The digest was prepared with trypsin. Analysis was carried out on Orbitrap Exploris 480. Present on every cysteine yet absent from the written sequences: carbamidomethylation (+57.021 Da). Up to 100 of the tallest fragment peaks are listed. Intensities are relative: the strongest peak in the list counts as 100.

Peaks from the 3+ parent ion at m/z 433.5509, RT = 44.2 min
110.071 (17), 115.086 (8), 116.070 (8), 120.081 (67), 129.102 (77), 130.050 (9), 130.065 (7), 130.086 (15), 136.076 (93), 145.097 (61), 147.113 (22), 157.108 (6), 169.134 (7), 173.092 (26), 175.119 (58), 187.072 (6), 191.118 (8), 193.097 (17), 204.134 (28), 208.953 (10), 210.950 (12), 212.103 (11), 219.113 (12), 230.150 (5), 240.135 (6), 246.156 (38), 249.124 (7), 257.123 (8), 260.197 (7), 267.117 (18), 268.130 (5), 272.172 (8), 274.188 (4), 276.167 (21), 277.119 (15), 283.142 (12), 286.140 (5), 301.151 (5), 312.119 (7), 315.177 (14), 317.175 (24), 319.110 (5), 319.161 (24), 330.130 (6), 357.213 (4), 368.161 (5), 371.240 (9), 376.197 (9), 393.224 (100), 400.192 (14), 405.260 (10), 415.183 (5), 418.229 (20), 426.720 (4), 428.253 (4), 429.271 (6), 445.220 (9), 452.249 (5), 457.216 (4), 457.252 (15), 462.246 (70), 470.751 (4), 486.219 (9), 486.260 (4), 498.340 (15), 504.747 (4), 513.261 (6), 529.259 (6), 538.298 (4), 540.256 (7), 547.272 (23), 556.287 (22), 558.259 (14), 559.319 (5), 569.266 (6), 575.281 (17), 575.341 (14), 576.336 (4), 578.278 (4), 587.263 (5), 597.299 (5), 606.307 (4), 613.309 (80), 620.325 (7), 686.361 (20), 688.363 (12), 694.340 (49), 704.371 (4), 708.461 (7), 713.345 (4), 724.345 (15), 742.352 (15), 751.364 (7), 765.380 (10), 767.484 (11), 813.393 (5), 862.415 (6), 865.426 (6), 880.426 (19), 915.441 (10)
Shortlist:
* VKEEAEGYFAR: 99%
Chemical formula: C58H87N15O19; Matched intensity: 34%; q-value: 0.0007; Stretches of unproven order: V1-E3
Interpreted peaks: 120.081 -> Imm-F, 136.076 -> Imm-Y, 157.108 -> y1-H2O, 175.119 -> y1, 246.156 -> y2, 312.119 -> internal EEA-H2O, 330.130 -> internal EEA, 357.213 -> b3, 368.161 -> internal GYF, 376.197 -> y3-NH3, 393.224 -> y3, 486.260 -> b4, 556.287 -> y4, 613.309 -> y5, 724.345 -> y6-H2O, 742.352 -> y6, 813.393 -> y7
Likely co-fragmented peptide: RQDGTKPNAGEIWTR, 4+, precursor 432.97. Ions: 276.167 -> y2, 400.192 -> b3, 457.216 -> b4, 462.246 -> y3, 558.259 -> b5, 686.361 -> b6, 704.371 -> y5